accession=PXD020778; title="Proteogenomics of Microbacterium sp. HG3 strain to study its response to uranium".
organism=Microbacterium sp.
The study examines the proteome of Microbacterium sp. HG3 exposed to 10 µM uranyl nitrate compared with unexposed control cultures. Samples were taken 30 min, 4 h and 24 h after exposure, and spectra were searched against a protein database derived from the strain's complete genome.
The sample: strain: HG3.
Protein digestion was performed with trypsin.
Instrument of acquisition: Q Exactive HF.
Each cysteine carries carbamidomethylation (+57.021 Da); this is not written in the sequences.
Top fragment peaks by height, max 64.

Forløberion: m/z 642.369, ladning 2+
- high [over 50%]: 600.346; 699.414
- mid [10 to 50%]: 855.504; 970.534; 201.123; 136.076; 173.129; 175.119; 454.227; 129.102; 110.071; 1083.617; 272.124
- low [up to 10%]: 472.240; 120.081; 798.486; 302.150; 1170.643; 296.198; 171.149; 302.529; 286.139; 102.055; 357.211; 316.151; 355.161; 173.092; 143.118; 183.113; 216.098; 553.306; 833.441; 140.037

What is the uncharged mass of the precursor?
The m/z less the proton mass (1.00728), all multiplied by 2, is 1282.723 Da.

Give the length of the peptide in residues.
The peptide is 13 residues long.

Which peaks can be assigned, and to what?
173.09 internal TA
173.13 a2
175.12 y1
183.11 b2-H2O
201.12 b2
272.12 internal DGV
286.14 internal LDG
296.20 b3-H2O
316.15 internal SLD
600.35 y6
699.41 y7
798.49 y8
855.50 y9
970.53 y10
1083.62 y11
1170.64 y12

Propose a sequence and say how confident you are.
ISLDGVVPVGTAR [very strong, 99%]